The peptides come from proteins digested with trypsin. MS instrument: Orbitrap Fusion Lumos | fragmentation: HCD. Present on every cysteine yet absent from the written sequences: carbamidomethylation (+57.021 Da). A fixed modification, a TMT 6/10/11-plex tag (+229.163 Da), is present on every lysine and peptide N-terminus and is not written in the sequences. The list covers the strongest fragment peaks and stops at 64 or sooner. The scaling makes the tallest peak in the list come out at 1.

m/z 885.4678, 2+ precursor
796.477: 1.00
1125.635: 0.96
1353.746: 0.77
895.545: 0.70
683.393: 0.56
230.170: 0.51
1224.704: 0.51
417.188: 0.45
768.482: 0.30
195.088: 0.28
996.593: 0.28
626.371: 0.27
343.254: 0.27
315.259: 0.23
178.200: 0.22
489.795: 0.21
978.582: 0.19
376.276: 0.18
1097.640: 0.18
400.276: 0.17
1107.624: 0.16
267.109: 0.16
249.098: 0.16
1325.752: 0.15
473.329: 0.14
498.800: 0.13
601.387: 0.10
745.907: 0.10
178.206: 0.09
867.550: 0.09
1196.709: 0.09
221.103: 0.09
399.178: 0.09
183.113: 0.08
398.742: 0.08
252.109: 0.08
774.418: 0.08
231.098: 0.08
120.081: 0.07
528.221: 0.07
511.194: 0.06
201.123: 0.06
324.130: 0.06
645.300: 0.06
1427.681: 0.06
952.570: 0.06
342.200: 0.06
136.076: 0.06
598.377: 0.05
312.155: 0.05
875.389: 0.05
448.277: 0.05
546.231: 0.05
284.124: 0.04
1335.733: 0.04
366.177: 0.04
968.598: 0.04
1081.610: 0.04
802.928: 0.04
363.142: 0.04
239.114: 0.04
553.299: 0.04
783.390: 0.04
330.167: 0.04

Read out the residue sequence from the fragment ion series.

A precursor at m/z 885.4678 with charge 2+ means a neutral mass of 1768.921 Da.

y series, C-terminal residue first, counted from water plus a proton (19.018):
y ion 417.188: +398.170 = a gap, left open
y ion 546.231: +129.043 = E
y ion 645.300: +99.069 = V
y ion 875.389: +230.089 = a gap consistent with E + T, or M + V
y ion 1427.681: +552.292 = a gap, left open
Final y -> MH+: 342.25 = L/I with the terminal +229.16

b series | from N-terminus | start H+ (1.007):
b1 343.254: +342.247 = L/I with the terminal +229.16
b2 400.276: +57.022 = G
b4 626.371: +226.095 = a gap consistent with E + P
b5 683.393: +57.022 = G
b6 796.477: +113.084 = L/I
b7 895.545: +99.068 = V
b8 996.593: +101.048 = T
b9 1125.635: +129.042 = E
b10 1224.704: +99.069 = V
b11 1353.746: +129.042 = E
From the last b ion up to MH+ less water: 398.17 = a gap, left open

That gives LG[gap 226.095]GLVTEVE[gap 398.170]; these steps do not settle the rest. Any L could be I.

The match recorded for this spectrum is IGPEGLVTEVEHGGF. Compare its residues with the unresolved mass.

226.095: PE, 226.095 by calculation
398.170: HGGF, 398.170 by calculation
The whole peptide comes to 1768.920 Da, against 1768.921 measured.

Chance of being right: 99%
Ion assignments: 120.081 is immonium F, 183.113 is VT-H2O internal, 195.088 is HG internal, 201.123 is VT internal, 230.170 is tag ion, 231.098 is TE internal, 239.114 is EH-CO internal, 249.098 is EH-H2O internal, 252.109 is HGG internal, 267.109 is EH internal, 284.124 is GPE internal, 312.155 is VTE-H2O internal, 315.259 is a1, 324.130 is EHG internal, 330.167 is VTE internal, 343.254 is b1, 366.177 is VEH internal, 399.178 is y4-H2O, 400.276 is b2, 417.188 is y4, 528.221 is y5-H2O, 546.231 is y5, 598.377 is a4, 626.371 is b4, 645.300 is y6, 683.393 is b5, 745.907 is b12 2+, 768.482 is a6, 774.418 is b13 2+, 796.477 is b6, 802.928 is b14 2+, 867.550 is a7, 875.389 is y8, 895.545 is b7, 968.598 is a8, 978.582 is b8-H2O, 996.593 is b8, 1097.640 is a9, 1107.624 is b9-H2O, 1125.635 is b9, 1196.709 is a10, 1224.704 is b10, 1325.752 is a11, 1335.733 is b11-H2O, 1353.746 is b11, 1427.681 is y14